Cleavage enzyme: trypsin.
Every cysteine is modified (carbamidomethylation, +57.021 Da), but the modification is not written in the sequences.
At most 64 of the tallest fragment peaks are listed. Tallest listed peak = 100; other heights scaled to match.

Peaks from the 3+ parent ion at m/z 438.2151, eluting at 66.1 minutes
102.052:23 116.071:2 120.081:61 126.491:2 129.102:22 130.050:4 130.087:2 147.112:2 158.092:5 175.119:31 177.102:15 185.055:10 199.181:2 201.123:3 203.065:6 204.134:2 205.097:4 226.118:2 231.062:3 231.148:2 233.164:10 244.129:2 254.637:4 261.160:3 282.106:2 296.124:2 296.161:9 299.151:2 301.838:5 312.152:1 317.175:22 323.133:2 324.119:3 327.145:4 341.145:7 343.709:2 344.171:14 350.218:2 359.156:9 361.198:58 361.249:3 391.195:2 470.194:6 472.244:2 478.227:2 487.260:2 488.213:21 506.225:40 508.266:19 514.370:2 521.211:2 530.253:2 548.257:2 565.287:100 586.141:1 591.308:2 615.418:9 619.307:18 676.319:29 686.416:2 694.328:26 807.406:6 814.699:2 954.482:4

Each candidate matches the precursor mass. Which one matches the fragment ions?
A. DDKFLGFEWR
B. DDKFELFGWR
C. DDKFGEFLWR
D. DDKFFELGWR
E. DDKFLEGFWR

E, that is, DDKFLEGFWR.

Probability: 0.99
Fragment annotation: 120.081: imm(F), 158.092: y1-NH3, 175.119: y1, 177.102: int(GF-CO), 203.065: a2, 205.097: int(GF), 231.062: b2, 233.164: int(FL-CO), 244.129: int(DK), 254.637: y3++, 261.160: int(FL), 341.145: b3-H2O, 344.171: y2-NH3, 359.156: b3, 361.198: y2, 391.195: int(DKF), 478.227: a4, 488.213: b4-H2O, 506.225: b4, 508.266: y3, 548.257: y4-NH3, 565.287: y4, 619.307: b5, 676.319: y5-H2O, 694.328: y5, 807.406: y6, 954.482: y7